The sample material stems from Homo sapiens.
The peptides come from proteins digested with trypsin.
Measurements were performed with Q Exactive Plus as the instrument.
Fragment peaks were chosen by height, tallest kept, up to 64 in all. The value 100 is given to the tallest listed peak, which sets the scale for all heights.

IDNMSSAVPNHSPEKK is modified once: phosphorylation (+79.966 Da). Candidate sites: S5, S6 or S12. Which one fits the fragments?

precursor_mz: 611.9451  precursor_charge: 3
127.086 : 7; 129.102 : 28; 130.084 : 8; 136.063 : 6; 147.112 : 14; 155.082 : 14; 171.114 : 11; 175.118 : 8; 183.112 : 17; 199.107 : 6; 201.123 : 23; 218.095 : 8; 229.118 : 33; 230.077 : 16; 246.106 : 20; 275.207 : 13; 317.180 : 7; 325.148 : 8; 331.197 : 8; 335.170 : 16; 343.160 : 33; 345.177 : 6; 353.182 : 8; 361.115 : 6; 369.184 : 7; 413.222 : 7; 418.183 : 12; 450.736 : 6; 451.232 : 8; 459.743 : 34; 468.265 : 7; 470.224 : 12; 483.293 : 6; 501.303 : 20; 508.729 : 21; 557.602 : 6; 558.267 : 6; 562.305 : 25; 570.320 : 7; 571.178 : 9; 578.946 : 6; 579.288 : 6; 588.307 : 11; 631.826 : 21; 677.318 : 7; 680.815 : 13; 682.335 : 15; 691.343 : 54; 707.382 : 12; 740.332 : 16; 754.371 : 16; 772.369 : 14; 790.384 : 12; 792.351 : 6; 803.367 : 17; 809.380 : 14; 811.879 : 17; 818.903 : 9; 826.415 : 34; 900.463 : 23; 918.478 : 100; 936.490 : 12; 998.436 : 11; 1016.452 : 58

The modification resides on S12; written in full, IDNMSSAVPNHS[Phospho]PEKK. Placement on S12 fits y8^2 at 508.729, y9^2 at 558.267 and y8 at 1016.452; placement on S6 does not. For y8^2 at 508.729, y9^2 at 558.267 and y8 at 1016.452, S12 gives a match and placement on S5 gives none.

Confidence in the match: confident
Peak identities: y1-H2O = 129.10, y1-NH3 = 130.08, y1 = 147.11, int AV = 171.11, a2 = 201.12, b2 = 229.12, int DN = 230.08, int SSA = 246.11, y2 = 275.21, b3-H2O = 325.15, b3 = 343.16, int SSAV = 345.18, int DNM = 361.12, y8-H3PO4^2 = 459.74, y4-H2O = 483.29, y4 = 501.30, y8^2 = 508.73, y9^2 = 558.27, y5-H3PO4 = 570.32, precursor-H3PO4^3 = 579.29, y11-H3PO4^2 = 588.31, y12-H3PO4^2 = 631.83, y12^2 = 680.82, y6-H3PO4 = 707.38, y14-H3PO4^2 = 754.37, y15-H3PO4^2 = 811.88, y8-H3PO4 = 918.48, y8-H2O = 998.44, y8 = 1016.45